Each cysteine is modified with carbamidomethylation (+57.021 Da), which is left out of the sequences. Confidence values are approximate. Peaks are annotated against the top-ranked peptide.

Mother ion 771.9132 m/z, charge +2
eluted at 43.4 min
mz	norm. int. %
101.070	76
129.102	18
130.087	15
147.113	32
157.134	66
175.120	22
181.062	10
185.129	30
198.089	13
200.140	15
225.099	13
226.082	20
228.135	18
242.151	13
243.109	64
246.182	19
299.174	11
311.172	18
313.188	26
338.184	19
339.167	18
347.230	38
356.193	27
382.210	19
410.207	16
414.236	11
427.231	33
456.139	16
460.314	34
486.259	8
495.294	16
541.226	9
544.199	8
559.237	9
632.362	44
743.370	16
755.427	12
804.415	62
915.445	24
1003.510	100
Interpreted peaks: 1003.51: y10; 101.07: immonium Q; 157.13: a2; 243.11: QN internal; 804.42: y8; 632.36: y6; 347.23: y3; 460.31: y4; 427.23: b4; 147.11: y1; 185.13: b2; 356.19: LQN internal; 313.19: b3; 915.45: y9-NH3; 246.18: y2; 228.14: NI internal; 129.10: y1-H2O; 410.21: b4-NH3; 200.14: NI-CO internal; 130.09: y1-NH3; 242.15: LQ internal; 299.17: NIA internal
Sequence: ALQNIAQGDGDLTVK, 99%
Elemental formula: C65H111N19O24; Mass error: +4.5 ppm; Intensity explained: 75%; Bond coverage: 10 of 14; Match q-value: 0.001; Protein: HAMP domain protein (TPHV1_160058, A0A0B7GUN7); Measured neutral mass: 1541.812 Da; Residues the ladder does not order: A1-L2, A6-Q7, G8-D9, G10-D11

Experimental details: Sample details: material: cell pellet. Peptides were generated by digestion with trypsin. Instrument for these spectra: Q Exactive.